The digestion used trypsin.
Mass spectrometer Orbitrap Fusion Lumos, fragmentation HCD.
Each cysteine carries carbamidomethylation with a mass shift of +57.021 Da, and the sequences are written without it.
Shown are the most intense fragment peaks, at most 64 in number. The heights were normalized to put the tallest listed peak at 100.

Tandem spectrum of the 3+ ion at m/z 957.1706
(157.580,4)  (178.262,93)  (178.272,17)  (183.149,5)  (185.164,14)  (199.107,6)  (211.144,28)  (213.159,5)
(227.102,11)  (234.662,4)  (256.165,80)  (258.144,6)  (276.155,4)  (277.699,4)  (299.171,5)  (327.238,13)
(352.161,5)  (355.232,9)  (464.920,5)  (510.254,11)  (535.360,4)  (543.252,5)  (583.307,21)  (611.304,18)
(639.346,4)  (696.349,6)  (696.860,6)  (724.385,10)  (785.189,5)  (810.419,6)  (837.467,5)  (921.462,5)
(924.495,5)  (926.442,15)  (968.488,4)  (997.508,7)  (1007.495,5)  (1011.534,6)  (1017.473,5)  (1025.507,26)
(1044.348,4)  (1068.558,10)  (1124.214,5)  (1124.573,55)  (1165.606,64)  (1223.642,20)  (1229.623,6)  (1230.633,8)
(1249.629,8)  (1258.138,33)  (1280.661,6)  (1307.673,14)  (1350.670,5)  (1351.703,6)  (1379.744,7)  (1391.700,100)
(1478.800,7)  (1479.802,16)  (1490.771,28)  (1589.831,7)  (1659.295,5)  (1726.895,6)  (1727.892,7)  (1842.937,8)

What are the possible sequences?
AALVGGTTMIIDHVVPEPGSSLLTSFEK
ID confidence: 99%

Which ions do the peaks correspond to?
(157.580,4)[?]  (178.262,93)[?]  (178.272,17)[?]  (183.149,5)[?]  (185.164,14)[internal LV-CO]  (199.107,6)[internal PE-CO]  (211.144,28)[?]  (213.159,5)[internal LV]
(227.102,11)[internal PE]  (234.662,4)[?]  (256.165,80)[b3]  (258.144,6)[y2-H2O]  (276.155,4)[y2]  (277.699,4)[?]  (299.171,5)[?]  (327.238,13)[a4]
(352.161,5)[internal DHV]  (355.232,9)[b4]  (464.920,5)[?]  (510.254,11)[y4]  (535.360,4)[?]  (543.252,5)[?]  (583.307,21)[y11^2]  (611.304,18)[y5]
(639.346,4)[?]  (696.349,6)[y13^2]  (696.860,6)[?]  (724.385,10)[y6]  (785.189,5)[?]  (810.419,6)[?]  (837.467,5)[y7]  (921.462,5)[y17^2]
(924.495,5)[y8]  (926.442,15)[?]  (968.488,4)[?]  (997.508,7)[?]  (1007.495,5)[?]  (1011.534,6)[y9]  (1017.473,5)[?]  (1025.507,26)[?]
(1044.348,4)[?]  (1068.558,10)[y10]  (1124.214,5)[?]  (1124.573,55)[?]  (1165.606,64)[y11]  (1223.642,20)[?]  (1229.623,6)[y23^2]  (1230.633,8)[?]
(1249.629,8)[y24-NH3^2]  (1258.138,33)[y24^2]  (1280.661,6)[b13]  (1307.673,14)[y25^2]  (1350.670,5)[?]  (1351.703,6)[?]  (1379.744,7)[b14]  (1391.700,100)[y13]
(1478.800,7)[b15]  (1479.802,16)[?]  (1490.771,28)[y14]  (1589.831,7)[y15]  (1659.295,5)[?]  (1726.895,6)[y16]  (1727.892,7)[y16 isotope]  (1842.937,8)[?]

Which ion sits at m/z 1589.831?
Identity of m/z 1589.831: y15 - the last 15 residues (VVPEPGSSLLTSFEK), charge 1+.

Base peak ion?
m/z 1391.700 is identified as y13, representing the last 13 residues (PEPGSSLLTSFEK), charge 1+.